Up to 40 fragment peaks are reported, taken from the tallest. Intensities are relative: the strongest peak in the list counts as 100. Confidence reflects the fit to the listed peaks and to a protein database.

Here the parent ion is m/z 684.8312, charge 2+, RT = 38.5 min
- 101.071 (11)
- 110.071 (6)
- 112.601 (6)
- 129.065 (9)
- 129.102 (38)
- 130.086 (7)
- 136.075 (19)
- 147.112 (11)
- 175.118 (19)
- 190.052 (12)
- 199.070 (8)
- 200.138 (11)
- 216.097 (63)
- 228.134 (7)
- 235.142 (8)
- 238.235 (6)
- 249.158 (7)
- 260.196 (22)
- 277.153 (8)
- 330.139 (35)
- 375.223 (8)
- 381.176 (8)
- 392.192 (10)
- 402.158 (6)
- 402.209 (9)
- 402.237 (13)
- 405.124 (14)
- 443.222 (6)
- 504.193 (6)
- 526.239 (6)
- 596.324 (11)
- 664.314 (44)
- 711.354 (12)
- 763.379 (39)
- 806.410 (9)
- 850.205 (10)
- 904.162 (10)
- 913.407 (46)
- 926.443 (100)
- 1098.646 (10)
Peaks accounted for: {"y8": 926.44, "b2": 216.10, "y6": 664.31, "y7": 763.38, "y1-H2O": 129.10, "b3": 330.14, "y2": 260.20, "imm(Y)": 136.08, "int(SSDD)": 405.12, "y1": 147.11, "int(NI-CO)": 200.14, "int(IY)": 277.15, "b2-NH3": 199.07, "y3": 375.22, "int(NI)": 228.13, "int(IY-CO)": 249.16, "y1-NH3": 130.09, "b4": 443.22}
Proposed peptide: TNNIYVSSDDIK (confident)
Modifications: none | Calculated mass: 1367.6569 Da | Precursor mass error: -6.6 ppm | Matched intensity: 65% | Bond coverage: 8 of 11 | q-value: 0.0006 | Species: Schistosoma mansoni | Observed mass: 1367.648 Da | Residues the ladder does not order: T1-N2, S7-D9

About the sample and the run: Source organism: Schistosoma mansoni. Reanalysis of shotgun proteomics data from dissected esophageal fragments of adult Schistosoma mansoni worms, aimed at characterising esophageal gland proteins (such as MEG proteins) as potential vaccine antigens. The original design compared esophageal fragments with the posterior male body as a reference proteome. Conditions of this sample: material: esophageal fragment of adult worm; time: adult, 45 days after mouse infection. Protease used: trypsin. These spectra were measured on Q Exactive HF.